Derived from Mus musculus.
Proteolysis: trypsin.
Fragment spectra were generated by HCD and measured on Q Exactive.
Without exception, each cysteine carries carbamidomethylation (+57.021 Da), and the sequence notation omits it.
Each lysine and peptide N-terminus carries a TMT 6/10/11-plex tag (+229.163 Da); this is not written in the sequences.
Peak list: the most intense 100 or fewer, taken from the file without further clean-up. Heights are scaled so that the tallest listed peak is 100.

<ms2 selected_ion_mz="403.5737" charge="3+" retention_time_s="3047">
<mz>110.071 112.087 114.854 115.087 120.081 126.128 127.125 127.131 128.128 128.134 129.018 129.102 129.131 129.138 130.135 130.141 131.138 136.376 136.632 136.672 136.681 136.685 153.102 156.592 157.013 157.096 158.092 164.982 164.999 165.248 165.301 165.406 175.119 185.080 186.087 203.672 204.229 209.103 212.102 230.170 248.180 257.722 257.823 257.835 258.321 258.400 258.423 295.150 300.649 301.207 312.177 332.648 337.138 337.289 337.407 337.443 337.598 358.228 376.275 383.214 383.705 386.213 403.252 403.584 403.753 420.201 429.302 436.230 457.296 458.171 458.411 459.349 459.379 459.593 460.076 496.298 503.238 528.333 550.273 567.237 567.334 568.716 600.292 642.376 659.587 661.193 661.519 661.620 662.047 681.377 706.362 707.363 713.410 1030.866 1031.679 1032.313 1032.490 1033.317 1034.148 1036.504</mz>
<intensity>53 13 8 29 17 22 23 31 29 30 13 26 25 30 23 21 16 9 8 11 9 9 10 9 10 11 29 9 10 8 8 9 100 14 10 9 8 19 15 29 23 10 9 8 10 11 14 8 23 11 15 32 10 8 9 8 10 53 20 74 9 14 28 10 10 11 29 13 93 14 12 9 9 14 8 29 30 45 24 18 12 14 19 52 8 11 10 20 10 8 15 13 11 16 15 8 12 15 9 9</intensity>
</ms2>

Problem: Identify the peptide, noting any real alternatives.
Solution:
1. AGVANALAHR, probability 0.99

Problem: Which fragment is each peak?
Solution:
110.071: imm(H)
112.087: imm(R-NH3)
126.128: reporter
127.125: reporter
127.131: reporter
128.128: reporter
128.134: reporter
129.131: reporter
129.138: reporter
130.135: reporter
130.141: reporter
131.138: reporter
156.592: y2(2+)
158.092: y1-NH3
175.119: y1
230.170: whole tag
295.150: y2-NH3
301.207: b1
312.177: y2
358.228: b2
383.214: y3
429.302: a3
457.296: b3
496.298: y4
528.333: b4
567.334: y5
642.376: b5
681.377: y6
713.410: b6